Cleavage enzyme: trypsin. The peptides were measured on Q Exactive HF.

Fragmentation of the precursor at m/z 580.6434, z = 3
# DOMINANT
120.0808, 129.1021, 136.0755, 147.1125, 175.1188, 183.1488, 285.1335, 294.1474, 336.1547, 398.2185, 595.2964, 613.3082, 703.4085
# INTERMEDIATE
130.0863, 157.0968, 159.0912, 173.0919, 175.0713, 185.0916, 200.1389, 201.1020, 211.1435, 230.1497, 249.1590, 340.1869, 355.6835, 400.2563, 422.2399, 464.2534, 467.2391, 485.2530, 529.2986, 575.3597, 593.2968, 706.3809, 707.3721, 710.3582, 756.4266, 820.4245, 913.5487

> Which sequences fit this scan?
FHLSQPPLNIEGIM(ox)K (confidence 99%)

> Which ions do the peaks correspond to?
* 613.3082 = b5
* 120.0808 = immonium F
* 285.1335 = b2
* 129.1021 = y1-H2O
* 183.1488 = int. PL-CO
* 398.2185 = b3
* 595.2964 = b5-H2O
* 147.1125 = y1
* 294.1474 = y2
* 593.2968 = y5
* 464.2534 = y4
* 130.0863 = y1-NH3
* 820.4245 = y7
* 422.2399 = int. PPLN
* 400.2563 = y4-CH4SO
* 756.4266 = y7-CH4SO
* 529.2986 = y5-CH4SO
* 230.1497 = y2-CH4SO
* 211.1435 = int. PL
* 706.3809 = y6
* 467.2391 = b4-H2O
* 355.6835 = b6²⁺
* 710.3582 = b6
* 485.2530 = b4

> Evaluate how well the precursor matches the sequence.
By calculation the m/z is 580.6432, which means an error of +0.4 ppm.

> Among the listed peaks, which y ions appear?
y1, y2, y4, y5, y6 and y7.

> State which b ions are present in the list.
b2, b3, b4, b5 and b6.